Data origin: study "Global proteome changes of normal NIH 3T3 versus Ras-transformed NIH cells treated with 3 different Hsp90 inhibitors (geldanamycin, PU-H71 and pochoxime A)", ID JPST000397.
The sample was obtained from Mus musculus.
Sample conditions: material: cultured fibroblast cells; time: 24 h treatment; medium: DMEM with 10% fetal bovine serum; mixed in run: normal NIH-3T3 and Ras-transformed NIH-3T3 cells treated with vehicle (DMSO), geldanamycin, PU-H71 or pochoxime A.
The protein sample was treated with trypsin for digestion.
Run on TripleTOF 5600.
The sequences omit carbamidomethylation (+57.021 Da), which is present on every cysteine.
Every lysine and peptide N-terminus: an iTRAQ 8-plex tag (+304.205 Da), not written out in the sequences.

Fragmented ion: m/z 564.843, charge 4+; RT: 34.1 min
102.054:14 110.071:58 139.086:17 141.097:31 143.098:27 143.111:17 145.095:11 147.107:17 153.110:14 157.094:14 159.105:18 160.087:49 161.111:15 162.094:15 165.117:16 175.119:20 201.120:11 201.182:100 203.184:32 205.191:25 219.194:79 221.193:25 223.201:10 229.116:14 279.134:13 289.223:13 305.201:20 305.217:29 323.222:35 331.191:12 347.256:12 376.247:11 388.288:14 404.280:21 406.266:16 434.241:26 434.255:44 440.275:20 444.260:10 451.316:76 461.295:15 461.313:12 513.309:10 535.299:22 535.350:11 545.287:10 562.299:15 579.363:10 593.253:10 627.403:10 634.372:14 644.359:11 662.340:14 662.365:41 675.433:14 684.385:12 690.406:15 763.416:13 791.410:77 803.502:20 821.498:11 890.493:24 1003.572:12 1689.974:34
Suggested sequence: EEVEVLKEQIK
Reliability: high
Runners-up: none in contention
Theoretical neutral mass: 2255.3505 Da; Matched intensity: 30%; Cleavages seen: 7 of 10; Measured neutral mass: 2255.343 Da; Order taken from the database: E2-V3, E8-I10
Fragment annotation:
ion	m/z
imm(E)	102.05
a1	406.27
b1	434.26
y1	451.32
a2	535.30
b2-H2O	545.29
y5 2+	627.40
a3	634.37
b3-H2O	644.36
b3	662.37
y3-NH3	675.43
int. KEQ	690.41
a4	763.42
b4	791.41
y4-H2O	803.50
y4	821.50
b5	890.49
b6	1003.57